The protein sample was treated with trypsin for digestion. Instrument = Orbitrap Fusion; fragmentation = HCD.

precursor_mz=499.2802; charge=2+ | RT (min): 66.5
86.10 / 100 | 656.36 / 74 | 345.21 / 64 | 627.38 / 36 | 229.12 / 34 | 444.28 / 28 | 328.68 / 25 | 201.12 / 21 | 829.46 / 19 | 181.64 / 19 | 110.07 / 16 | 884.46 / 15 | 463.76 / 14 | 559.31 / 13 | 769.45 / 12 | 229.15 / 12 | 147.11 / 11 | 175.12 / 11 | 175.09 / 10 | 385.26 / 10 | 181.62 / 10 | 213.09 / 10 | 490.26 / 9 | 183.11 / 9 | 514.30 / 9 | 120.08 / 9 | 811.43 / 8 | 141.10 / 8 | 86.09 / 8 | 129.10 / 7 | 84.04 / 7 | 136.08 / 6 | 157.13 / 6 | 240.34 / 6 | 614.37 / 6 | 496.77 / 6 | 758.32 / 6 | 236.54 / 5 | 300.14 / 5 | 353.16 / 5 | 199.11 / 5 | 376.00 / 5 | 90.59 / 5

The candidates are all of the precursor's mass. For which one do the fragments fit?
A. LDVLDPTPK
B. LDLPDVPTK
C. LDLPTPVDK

It is B, LDLPDVPTK. A count of matched b and y ions gives 5 for A, 9 for B and 7 for C.

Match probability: 99%
Assigned peaks:
86.10,immonium L/I
656.36,y6
345.21,y3
229.12,b2
444.28,y4
328.68,y6^2
201.12,a2
884.46,y8
559.31,y5
769.45,y7
147.11,y1
213.09,internal PD
129.10,y1-H2O
199.11,internal PT